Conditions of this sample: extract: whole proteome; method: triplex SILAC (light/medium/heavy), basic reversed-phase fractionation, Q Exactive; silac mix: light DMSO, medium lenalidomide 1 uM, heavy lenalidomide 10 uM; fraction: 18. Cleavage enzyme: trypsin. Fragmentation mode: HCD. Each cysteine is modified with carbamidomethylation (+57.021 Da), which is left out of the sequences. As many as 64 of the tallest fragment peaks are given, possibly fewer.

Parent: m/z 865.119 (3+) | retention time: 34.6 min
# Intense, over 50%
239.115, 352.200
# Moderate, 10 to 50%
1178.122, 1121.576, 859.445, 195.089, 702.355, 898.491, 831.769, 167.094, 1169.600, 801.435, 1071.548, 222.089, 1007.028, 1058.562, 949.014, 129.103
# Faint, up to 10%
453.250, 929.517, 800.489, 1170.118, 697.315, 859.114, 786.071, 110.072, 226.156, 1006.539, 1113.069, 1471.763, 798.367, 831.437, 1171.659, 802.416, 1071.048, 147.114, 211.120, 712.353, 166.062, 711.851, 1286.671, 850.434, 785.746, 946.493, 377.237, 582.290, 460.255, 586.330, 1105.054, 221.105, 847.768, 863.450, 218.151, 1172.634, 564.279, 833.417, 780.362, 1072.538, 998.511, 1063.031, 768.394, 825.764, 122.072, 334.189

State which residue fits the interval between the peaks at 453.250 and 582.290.
The observed gap, 129.040, agrees with the residue mass of glutamate (E), 129.043.

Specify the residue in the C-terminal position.
K = lysine.

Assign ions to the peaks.
  110.072 immonium H
  129.103 y1-H2O
  147.114 y1
  211.120 a2
  218.151 y2
  221.105 b2-H2O
  226.156 int(PK)
  239.115 b2
  334.189 b3-H2O
  352.200 b3
  453.250 b4
  460.255 y4
  564.279 b5-H2O
  582.290 b5
  586.330 y10^2
  697.315 b6
  702.355 y6
  711.851 b13^2
  712.353 b13^2 M+1
  768.394 b14^2
  780.362 b7-H2O
  785.746 y21^3
  798.367 b7
  801.435 y7
  831.437 y22^3
  831.769 y22^3 M+1
  859.114 parent-H2O^3
  859.445 parent-NH3^3
  898.491 y16^2
  929.517 y8
  946.493 b17^2
  949.014 y17^2
  1006.539 y18^2
  1058.562 y9
  1071.048 y19^2
  1071.548 y19^2 M+1
  1113.069 y20-NH3^2
  1121.576 y20^2
  1169.600 y21-NH3^2
  1171.659 y10
  1178.122 y21^2
  1286.671 y11
  1471.763 y13

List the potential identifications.
THLTEDTPKVNADIEKVNQNQAK, confident, 99%